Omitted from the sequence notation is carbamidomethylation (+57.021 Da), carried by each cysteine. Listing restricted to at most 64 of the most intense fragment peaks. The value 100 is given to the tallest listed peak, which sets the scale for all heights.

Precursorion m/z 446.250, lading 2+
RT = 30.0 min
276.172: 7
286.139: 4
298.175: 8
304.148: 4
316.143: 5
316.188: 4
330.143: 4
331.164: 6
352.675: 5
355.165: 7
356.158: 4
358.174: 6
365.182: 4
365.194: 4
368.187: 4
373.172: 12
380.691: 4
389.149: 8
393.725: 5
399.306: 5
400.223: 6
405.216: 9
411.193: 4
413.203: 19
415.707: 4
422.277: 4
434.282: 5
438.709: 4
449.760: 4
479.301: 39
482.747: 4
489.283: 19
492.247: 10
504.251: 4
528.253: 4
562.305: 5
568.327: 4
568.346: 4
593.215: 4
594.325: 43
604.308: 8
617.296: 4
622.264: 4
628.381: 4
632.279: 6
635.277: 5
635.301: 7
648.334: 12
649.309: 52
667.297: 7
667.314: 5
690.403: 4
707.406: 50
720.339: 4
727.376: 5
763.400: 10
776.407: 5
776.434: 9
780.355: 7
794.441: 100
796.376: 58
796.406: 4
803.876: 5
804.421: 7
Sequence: PSLDGFKK (confidence 99%)
Chemical formula: C41H66N10O12
Share of listed intensity explained: 44%
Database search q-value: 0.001
Peptide ends: one end was not made by the enzyme
Annotated peaks:
* 276.172 = int FK
* 286.139 = int LDG
* 298.175 = b(3)
* 373.172 = int SLDG
* 413.203 = b(4)
* 422.277 = y(3)
* 479.301 = y(4)
* 594.325 = y(5)
* 617.296 = b(6)
* 707.406 = y(6)
* 727.376 = b(7)-H2O
* 776.434 = y(7)-H2O
* 794.441 = y(7)

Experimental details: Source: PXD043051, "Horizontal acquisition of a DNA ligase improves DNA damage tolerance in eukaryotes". Sample from Adineta vaga. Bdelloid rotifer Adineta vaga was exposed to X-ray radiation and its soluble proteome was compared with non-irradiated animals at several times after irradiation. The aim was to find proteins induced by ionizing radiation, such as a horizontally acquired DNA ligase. Sample details: material: whole animal soluble protein extract. Cleavage enzyme: trypsin. The data come from timsTOF Pro.